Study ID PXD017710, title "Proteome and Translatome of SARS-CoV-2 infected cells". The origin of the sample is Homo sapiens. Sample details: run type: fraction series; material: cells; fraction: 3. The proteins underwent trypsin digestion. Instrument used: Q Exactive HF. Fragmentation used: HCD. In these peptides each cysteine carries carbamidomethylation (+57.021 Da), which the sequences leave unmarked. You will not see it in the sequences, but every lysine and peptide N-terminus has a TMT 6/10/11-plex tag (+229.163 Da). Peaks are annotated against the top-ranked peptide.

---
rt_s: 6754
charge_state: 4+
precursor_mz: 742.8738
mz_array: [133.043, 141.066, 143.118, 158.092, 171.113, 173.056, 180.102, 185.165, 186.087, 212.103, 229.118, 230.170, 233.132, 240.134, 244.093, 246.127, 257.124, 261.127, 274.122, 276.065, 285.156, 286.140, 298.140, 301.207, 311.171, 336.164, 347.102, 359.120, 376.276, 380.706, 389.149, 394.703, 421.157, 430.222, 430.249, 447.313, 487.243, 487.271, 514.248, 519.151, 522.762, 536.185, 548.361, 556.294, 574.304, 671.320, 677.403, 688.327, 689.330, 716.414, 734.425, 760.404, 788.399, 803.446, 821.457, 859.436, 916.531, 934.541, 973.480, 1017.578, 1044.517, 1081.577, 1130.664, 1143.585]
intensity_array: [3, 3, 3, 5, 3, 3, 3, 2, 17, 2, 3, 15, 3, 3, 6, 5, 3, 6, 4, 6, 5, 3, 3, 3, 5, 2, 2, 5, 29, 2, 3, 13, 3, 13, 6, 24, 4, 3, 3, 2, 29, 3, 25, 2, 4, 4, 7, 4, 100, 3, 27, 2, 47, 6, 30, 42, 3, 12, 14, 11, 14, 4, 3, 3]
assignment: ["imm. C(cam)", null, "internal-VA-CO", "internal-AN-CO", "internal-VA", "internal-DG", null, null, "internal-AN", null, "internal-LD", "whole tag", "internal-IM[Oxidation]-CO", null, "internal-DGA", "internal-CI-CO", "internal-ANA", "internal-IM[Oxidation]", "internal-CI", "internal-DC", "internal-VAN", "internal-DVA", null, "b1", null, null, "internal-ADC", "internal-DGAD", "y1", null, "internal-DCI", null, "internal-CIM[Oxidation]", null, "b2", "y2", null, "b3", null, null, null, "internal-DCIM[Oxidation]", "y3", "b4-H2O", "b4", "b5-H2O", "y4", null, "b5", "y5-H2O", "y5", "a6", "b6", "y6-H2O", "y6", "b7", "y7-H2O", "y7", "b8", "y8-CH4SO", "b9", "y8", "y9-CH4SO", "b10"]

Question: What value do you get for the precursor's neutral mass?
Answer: Neutral mass: 2967.466 Da; formula: (m/z − 1.00728) × 4.

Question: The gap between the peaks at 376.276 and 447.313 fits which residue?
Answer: With a residue mass of 71.037, alanine (A) matches the gap of 71.037.

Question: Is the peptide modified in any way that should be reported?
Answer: Yes, report oxidation on M18.

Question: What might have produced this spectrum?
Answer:
* AEGSDVANAVLDGADCIM[Oxidation]LSGETAK | confident